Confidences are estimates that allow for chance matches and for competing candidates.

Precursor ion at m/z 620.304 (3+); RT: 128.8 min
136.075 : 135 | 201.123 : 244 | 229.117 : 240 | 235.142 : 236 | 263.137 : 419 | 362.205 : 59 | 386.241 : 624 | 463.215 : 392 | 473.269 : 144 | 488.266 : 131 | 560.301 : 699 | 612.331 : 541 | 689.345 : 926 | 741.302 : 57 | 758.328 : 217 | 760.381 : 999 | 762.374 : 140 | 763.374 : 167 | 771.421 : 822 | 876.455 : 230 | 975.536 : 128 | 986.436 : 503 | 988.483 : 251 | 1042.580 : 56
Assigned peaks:
- 201.123: b2
- 229.117: internal LD
- 386.241: y4
- 473.269: y5
- 560.301: y6
- 689.345: y7
- 741.302: b8-NH3
- 758.328: b8
- 760.381: y8
- 986.436: b10
- 988.483: y10
Proposed sequence: ISADNDAALDLAESSPAAK (0.99)
PTMs: none
Molecular formula: C77H127N21O32
Calculated mass: 1857.8956 Da
Intensity explained: 59%
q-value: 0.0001
Taxon: Pseudomonas putida
Residues whose order the peaks leave open: I1-S2, A3-A8, P16-K19

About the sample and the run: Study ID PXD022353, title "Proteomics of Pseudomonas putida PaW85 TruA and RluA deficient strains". Organism of origin: Pseudomonas putida KT2440. The sample: strain: PaW85 (KT2440 isogenic); material: whole cells; genotype: rluA deletion; medium: M9 glucose + casamino acids; time: mid-log phase. For digestion, trypsin was used. Spectra were acquired on LTQ Orbitrap XL.